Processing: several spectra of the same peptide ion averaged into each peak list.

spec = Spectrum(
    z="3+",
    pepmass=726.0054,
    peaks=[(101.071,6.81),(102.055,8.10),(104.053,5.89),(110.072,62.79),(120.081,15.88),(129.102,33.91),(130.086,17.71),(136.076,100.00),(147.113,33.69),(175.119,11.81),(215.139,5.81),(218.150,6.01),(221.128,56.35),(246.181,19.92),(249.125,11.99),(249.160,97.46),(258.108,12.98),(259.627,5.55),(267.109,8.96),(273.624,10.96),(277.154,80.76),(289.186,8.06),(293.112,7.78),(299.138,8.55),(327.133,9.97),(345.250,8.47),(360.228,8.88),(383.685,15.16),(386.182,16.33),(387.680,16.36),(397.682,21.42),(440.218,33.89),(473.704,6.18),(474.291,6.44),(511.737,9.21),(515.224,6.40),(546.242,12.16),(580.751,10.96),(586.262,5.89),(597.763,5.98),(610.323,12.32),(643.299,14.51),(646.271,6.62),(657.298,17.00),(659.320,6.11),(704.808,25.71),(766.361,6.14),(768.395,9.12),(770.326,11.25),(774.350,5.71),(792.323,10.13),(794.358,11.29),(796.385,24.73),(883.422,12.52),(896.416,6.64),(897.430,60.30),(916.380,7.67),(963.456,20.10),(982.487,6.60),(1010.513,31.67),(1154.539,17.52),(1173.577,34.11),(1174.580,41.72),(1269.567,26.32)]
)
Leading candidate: TFHEAAHLN[Deamidated]GDVDMYEVVK, probability 0.99
Modifications: deamidation on N9 | Chemical formula: C96H142N24O32S | Calculated monoisotopic mass: 2174.9943 Da | Explained intensity: 50% | Residues the ladder does not order: T1-F2, G10-D11
Fragment matches: 102.055 -> E immonium, 104.053 -> M immonium, 110.072 -> H immonium, 120.081 -> F immonium, 129.102 -> y1-18, 130.086 -> y1-17, 136.076 -> Y immonium, 147.113 -> y1, 221.128 -> a2, 246.181 -> y2, 249.125 -> b2, 267.109 -> HE internal, 293.112 -> YE internal, 345.250 -> y3, 386.182 -> b3, 397.682 -> b7^2+, 474.291 -> y4, 511.737 -> b9^2+, 515.224 -> b4, 586.262 -> b5, 597.763 -> b11^2+, 643.299 -> y17^3+, 657.298 -> b6, 704.808 -> b13^2+, 766.361 -> a7, 768.395 -> y6, 770.326 -> b14^2+, 794.358 -> b7, 883.422 -> y7, 916.380 -> b16^2+, 982.487 -> y8, 1154.539 -> y10, 1269.567 -> y11

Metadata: Source species: Escherichia coli. Peptide fragmentation: HCD.